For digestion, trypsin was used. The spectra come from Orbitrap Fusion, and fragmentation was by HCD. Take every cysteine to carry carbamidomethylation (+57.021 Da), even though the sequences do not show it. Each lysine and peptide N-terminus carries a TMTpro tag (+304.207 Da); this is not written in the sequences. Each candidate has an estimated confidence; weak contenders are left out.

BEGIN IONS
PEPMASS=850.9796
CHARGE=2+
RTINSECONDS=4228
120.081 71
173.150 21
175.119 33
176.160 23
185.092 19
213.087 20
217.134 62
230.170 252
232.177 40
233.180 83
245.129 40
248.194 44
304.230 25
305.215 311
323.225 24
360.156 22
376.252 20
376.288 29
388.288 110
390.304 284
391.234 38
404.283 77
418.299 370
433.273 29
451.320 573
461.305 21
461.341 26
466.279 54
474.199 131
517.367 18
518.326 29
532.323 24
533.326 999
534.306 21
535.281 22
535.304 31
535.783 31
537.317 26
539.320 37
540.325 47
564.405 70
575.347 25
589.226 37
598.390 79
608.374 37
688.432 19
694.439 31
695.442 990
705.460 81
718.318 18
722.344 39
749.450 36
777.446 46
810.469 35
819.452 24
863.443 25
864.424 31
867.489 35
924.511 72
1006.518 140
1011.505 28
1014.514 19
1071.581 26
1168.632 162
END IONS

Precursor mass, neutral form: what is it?
The m/z less the proton mass (1.00728), all multiplied by 2, is 1699.945 Da.

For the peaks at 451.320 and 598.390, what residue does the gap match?
The residue matching the gap of 147.070 is phenylalanine (F), residue mass 147.068.

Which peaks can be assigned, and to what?
451.320: y1 +K, 598.390: y2 +F, 695.442: y3 +P, 810.469: y4 +D, 867.489: y5 +G, 924.511: y6 +G, 1071.581: y7 +F, 1168.632: y8 +P, 418.299: b1 +I, 533.326: b2 +D, 777.446: b4 +PF, 1006.518: b7 +GGD, 390.304: a1, 749.450: a4, 185.092: internal-DP-CO, 213.087: internal-DP, 217.134: internal-PF-CO, 245.129: internal-PF, 360.156: internal-DPF, 474.199: internal-PFGGD, 120.081: imm(F), 305.215: whole tag

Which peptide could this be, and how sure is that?
IDPFGGDPFK, 99%